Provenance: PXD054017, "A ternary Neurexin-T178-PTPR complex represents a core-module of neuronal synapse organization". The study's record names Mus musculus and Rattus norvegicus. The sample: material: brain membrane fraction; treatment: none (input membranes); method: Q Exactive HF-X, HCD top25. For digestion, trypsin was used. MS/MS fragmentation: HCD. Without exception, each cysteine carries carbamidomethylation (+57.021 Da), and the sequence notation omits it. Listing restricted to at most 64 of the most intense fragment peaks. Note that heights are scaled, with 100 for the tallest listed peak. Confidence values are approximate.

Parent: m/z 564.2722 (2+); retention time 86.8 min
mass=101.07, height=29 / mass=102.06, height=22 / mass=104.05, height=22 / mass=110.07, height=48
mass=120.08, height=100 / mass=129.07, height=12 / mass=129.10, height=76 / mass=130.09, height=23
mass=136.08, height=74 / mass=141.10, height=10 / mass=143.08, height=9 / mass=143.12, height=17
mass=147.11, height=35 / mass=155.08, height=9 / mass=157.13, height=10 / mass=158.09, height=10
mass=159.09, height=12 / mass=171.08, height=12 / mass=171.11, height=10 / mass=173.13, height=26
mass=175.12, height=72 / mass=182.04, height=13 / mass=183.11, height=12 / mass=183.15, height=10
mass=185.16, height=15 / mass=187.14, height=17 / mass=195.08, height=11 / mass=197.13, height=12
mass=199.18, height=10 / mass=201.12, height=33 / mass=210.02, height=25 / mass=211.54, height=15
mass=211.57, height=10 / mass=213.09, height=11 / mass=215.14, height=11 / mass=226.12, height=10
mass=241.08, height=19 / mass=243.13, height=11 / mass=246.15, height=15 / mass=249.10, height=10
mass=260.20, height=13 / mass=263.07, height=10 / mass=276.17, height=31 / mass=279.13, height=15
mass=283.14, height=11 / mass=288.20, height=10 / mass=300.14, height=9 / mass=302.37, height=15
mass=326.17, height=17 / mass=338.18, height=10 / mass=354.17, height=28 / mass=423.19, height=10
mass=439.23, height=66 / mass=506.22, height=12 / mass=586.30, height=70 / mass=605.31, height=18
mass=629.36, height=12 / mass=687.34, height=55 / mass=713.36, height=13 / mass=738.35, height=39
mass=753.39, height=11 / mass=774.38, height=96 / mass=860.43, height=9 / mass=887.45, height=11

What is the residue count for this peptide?
Length: 9 residues.

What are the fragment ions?
* 175.12 = y1+ +R
* 276.17 = y2+ +T
* 439.23 = y3+ +Y
* 586.30 = y4+ +F
* 687.34 = y5+ +T
* 774.38 = y6+ +S
* 887.45 = y7+ +I
* 241.08 = b2+ +[-17.0265]-QE
* 354.17 = b3+ +I
* 158.09 = y1-NH3+
* 423.19 = b4-H2O+
* 213.09 = a2+
* 326.17 = a3+
* 173.13 = int. IS-CO
* 183.11 = int. IS-H2O
* 201.12 = int. IS
* 215.14 = int. EI-CO
* 243.13 = int. EI
* 101.07 = imm Q
* 102.06 = imm E
* 120.08 = imm F
* 136.08 = imm Y

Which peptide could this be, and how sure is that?
[-17.0265]-QEISTFYTR, firm

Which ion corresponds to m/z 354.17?
The peak at m/z 354.17 is the ion b3+, which here means the first 3 residues (QEI), charge 1+.

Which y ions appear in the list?
y1, y2, y3, y4, y5, y6 and y7.

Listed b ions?
b2 and b3.

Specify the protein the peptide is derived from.
Metal transporter CNNM1 (Cnnm1, Q0GA42, Mus musculus), residues 386 to 394 (other genes whose proteins hold it: 1).